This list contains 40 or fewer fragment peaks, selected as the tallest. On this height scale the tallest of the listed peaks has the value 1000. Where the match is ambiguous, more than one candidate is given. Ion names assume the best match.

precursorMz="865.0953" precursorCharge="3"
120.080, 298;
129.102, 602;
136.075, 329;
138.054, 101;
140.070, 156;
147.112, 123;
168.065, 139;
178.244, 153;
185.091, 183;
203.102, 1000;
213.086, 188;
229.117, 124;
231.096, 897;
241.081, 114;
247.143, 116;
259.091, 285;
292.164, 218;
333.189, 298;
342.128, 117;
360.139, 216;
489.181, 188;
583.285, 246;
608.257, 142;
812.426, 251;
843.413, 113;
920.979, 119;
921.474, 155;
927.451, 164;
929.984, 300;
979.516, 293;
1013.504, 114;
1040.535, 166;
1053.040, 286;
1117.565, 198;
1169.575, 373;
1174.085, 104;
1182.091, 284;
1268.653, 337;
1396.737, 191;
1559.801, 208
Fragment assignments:
147.112	y(1) +K
333.189	y(2) +W
583.285	y(4) +SY
812.426	y(6) +TK
927.451	y(7) +D
1040.535	y(8) +I
1169.575	y(9) +E
1268.653	y(10) +V
1396.737	y(11) +K
1559.801	y(12) +Y
929.984	y(15)²⁺ +EGI
979.516	y(16)²⁺ +V
1053.040	y(17)²⁺ +F
1117.565	y(18)²⁺ +E
1182.091	y(19)²⁺ +E
231.096	b(2) +TE
360.139	b(3) +E
489.181	b(4) +E
129.102	y(1)-H2O
920.979	y(15)-H2O²⁺
921.474	y(15)-NH3²⁺
213.086	b(2)-H2O
342.128	b(3)-H2O
203.102	a(2)
229.117	VE internal
241.081	EE-H2O internal
247.143	FV internal
259.091	EE internal
292.164	YK internal
120.080	imm(F)
136.075	imm(Y)
Interpretation: TEEEFVEGIYKVEIDTKSYWK
Posterior probability: 0.99
Formula: C120H177N25O39
Mass error: +0.2 ppm
Bonds covered: 15 of 20
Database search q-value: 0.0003

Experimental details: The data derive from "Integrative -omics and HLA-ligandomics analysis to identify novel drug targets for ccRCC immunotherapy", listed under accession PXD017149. Derived from Homo sapiens. Experimental condition: material: tumor tissue; clinical group: clear cell renal cell carcinoma; extract: HLA class II peptides (Tü39 and L243 immunoprecipitation). Protease: none. For these measurements the instrument was LTQ Orbitrap and fragmentation was done by HCD.